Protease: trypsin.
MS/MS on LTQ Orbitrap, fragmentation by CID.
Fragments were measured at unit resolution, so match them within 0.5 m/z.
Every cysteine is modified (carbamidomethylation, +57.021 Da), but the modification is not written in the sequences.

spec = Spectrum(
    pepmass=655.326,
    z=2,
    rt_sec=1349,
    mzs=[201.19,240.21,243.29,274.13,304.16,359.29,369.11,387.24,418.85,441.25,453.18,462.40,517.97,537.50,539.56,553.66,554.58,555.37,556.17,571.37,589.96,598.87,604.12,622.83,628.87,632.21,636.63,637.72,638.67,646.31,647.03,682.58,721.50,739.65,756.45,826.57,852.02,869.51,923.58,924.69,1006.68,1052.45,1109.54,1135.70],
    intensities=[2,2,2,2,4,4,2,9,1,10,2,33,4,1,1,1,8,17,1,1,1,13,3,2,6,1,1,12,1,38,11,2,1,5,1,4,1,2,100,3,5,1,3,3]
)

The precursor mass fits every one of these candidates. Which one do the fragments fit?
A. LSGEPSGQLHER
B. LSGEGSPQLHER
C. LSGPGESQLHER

A, namely LSGEPSGQLHER. For the b and y ions, the match counts are 19 for A, 16 for B and 13 for C.

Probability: 99%
Peak assignments: 923.58 y8; 646.31 precursor-H2O(2+); 462.40 y8(2+); 555.37 y10(2+); 598.87 y11(2+); 441.25 y3; 387.24 b4; 554.58 y4; 1006.68 b10; 739.65 y6; 517.97 y9-H2O(2+); 304.16 y2; 826.57 y7; 359.29 a4; 924.69 y8 13C; 1135.70 b11; 1109.54 y10; 869.51 b9; 682.58 y5; 369.11 b4-H2O; 571.37 b6; 756.45 b8